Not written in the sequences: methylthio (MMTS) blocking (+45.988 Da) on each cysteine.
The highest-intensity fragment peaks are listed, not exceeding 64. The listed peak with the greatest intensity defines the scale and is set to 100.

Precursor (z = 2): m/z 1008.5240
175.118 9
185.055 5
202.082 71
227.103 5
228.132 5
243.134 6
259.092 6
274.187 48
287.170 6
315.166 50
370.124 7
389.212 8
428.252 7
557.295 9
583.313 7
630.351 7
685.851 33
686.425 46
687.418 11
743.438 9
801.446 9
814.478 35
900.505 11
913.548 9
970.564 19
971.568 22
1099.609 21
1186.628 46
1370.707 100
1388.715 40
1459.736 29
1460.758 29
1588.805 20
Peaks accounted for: y1+ = 175.118; y2+ = 274.187; y3+ = 389.212; y5+ = 630.351; y6+ = 743.438; y7+ = 814.478; y8+ = 913.548; y9+ = 970.564; y10+ = 1099.609; y11+ = 1186.628; y12+ = 1388.715; y13+ = 1459.736; y14+ = 1588.805; b2+ = 202.082; b3+ = 315.166; b4+ = 428.252; b5+ = 557.295; y12-H2O+ = 1370.707; y12-H2O++ = 685.851; b2-NH3+ = 185.055; a3+ = 287.170; internal NI = 228.132; internal LE = 243.134; y9+ M+1 = 971.568
Best hit: SNILEAW(ox)SEGVALLQDVR - 90%
Modified residues: oxidation on W7
Formula: C88H142N24O30
Calculated monoisotopic mass: 2015.0324 Da
Precursor error: +0.5 ppm
Matched intensity: 83%
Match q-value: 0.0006
Species: Homo sapiens

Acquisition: Sample source (organism): Homo sapiens. Experimental condition: strain: HEK293T; material: cells (anti-FLAG immunoprecipitate); time: 48 h after transfection; extract: glycine eluate, trypsin digest. Digestion enzyme: trypsin. Setup: Q Exactive, HCD.